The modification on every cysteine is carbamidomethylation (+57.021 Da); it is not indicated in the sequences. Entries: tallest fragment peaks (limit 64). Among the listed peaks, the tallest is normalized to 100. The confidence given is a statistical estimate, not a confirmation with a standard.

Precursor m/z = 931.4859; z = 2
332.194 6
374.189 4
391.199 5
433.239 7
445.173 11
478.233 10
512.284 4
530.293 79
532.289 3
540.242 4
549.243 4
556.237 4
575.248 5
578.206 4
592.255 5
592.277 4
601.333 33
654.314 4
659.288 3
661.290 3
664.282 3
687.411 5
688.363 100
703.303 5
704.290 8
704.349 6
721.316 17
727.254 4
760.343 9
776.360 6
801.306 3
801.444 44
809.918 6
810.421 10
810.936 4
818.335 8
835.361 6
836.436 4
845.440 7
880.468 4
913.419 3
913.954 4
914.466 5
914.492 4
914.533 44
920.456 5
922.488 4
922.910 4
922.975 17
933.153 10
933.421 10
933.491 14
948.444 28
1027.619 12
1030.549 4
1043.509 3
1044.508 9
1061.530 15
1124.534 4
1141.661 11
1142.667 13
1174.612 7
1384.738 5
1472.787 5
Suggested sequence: TAAFSNENILISAPTGAGK
Confidence in the match: firm, 99%
Alternatives: -
PTMs: none; Elemental formula: C81H132N22O28; Monoisotopic mass: 1860.9581 Da; Error: -0.5 ppm; Matched intensity: 77%; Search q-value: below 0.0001; Precursor neutral mass: 1860.957 Da; Order not shown by the fragments: T1-A2, G16-K19
Annotation:
332.194  y4
391.199  b4
433.239  y5
478.233  b5
512.284  y6-H2O
530.293  y6
575.248  b6-NH3
592.277  b6
601.333  y7
688.363  y8
703.303  b7-H2O
704.290  b7-NH3
721.316  b7
801.444  y9
809.918  y16++
810.421  y16++ 13C
818.335  b8-NH3
835.361  b8
836.436  y17-H2O++
845.440  y17++
914.533  y10
920.456  a9
922.488  precursor-H2O++
922.975  precursor-NH3++
948.444  b9
1027.619  y11
1043.509  b10-H2O
1044.508  b10-NH3
1061.530  b10
1141.661  y12
1142.667  y12 13C
1174.612  b11
1384.738  y14

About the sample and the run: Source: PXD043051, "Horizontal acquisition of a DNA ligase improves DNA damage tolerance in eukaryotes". The sample under study is from Adineta vaga. Sample details: material: whole animal soluble protein extract. Protease for the digest: trypsin. The instrument was timsTOF Pro.